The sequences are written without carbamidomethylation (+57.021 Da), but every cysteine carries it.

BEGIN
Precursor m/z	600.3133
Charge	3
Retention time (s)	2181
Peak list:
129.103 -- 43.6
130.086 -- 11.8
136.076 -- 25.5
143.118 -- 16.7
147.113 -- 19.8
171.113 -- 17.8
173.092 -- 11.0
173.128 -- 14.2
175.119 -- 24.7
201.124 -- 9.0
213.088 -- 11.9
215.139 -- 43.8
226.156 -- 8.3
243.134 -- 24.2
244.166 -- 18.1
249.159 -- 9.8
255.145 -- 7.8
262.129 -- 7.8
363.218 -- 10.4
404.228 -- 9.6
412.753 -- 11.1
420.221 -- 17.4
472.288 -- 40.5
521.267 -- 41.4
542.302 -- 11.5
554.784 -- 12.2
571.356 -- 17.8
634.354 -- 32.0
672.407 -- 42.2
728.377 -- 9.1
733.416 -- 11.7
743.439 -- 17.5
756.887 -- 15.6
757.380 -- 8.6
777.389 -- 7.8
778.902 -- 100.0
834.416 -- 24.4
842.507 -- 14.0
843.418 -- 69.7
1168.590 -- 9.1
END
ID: IETM[+15.9949]REK[+162.0528]VLTSSAR
Match confidence: 80%
Measured neutral mass: 1797.918 Da
Peak labels: 175.12 (y1), 215.14 (a2), 243.13 (b2), 420.22 (y4), 521.27 (y5), 634.35 (y6), 728.38 (y11 2+), 733.42 (y7), 777.39 (b12 2+), 778.90 (y12 2+), 834.42 (y13-H2O 2+), 843.42 (y13 2+)

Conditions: Sample from Bos taurus. Sample conditions: material: commercial serum albumin preparation; commercial source: Sigma-Aldrich; extract: reduced, carbamidomethylated, trypsin digest. For digestion, trypsin was used. Measured on Q Exactive (HCD).